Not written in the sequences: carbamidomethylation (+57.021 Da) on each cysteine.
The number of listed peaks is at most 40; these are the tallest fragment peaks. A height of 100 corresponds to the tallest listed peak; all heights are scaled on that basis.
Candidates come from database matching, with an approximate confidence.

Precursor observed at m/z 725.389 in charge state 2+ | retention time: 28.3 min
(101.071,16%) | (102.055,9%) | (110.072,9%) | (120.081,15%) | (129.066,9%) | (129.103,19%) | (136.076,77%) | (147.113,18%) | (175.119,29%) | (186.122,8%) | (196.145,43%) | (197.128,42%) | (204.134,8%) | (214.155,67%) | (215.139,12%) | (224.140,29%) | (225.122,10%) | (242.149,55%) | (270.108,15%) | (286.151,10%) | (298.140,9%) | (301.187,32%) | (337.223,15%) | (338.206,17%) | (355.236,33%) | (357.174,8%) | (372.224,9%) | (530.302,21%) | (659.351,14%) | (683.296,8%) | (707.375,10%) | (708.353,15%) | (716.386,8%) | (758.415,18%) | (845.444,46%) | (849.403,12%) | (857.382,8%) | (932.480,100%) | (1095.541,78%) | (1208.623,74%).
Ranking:
1. QLLYSSVENIQR	0.99
Elemental formula: C63H104N18O21
Calculated monoisotopic mass: 1448.7623 Da
Intensity explained: 71%
Bond coverage: 8 of 11
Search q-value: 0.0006
Neutral mass: 1448.763 Da
Identified fragments: {"175.119": "y1+ +R", "530.302": "y4+ +NIQ", "659.351": "y5+ +E", "758.415": "y6+ +V", "845.444": "y7+ +S", "932.480": "y8+ +S", "1095.541": "y9+ +Y", "1208.623": "y10+ +L", "242.149": "b2+ +QL", "355.236": "b3+ +L", "286.151": "y2-NH3+", "224.140": "b2-H2O+", "225.122": "b2-NH3+", "337.223": "b3-H2O+", "338.206": "b3-NH3+", "101.071": "a1+", "214.155": "a2+", "716.386": "p-H2O++", "357.174": "internal-ENI", "102.055": "immonium E", "136.076": "immonium Y"}

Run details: The sample was digested using trypsin. Instrument = Orbitrap Exploris 240; fragmentation = HCD.